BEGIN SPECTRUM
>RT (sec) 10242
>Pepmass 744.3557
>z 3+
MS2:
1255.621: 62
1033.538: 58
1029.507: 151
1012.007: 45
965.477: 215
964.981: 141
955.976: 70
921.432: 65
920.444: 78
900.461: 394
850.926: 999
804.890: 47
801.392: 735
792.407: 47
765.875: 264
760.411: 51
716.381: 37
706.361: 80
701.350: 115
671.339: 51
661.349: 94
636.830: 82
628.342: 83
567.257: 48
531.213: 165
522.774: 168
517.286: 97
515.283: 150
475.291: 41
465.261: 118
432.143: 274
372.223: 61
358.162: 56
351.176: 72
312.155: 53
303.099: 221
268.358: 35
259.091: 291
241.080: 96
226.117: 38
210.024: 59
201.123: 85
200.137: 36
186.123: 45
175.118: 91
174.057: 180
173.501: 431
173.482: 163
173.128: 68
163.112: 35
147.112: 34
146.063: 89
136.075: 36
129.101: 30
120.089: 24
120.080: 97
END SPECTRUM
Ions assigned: 850.926 is y14^2; 801.392 is y13^2; 900.461 is y15^2; 259.091 is int(EE); 432.143 is b3; 765.875 is y12^2; 303.099 is b2; 965.477 is y16^2 isotope; 174.057 is b1; 522.774 is y8^2; 531.213 is b4; 1029.507 is y17^2; 964.981 is y16^2; 465.261 is y7^2; 701.350 is y11^2; 241.080 is int(EE-18); 175.118 is y1; 146.063 is a1; 636.830 is y10^2; 955.976 is y16-18^2; 1255.621 is y10-17; 358.162 is int(EEV)
Peptide: [Acetyl]-MEEVVAEELDDEEQLVRR, 0.99
PTMs: acetylation on the N-terminus
Elemental formula: C92H151N25O37S
Calculated monoisotopic mass: 2230.0423 Da
Matched intensity: 67%
Backbone bonds with an ion: 11 of 17
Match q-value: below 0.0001
Stretches of unproven order: L9-D10, E12-R17

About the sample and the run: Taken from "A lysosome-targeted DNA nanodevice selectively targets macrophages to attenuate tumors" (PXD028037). Sample organism: Mus musculus. Peptides were produced with trypsin as the protease. Mass spectrometer: Orbitrap Fusion Lumos. Fragmentation method: HCD.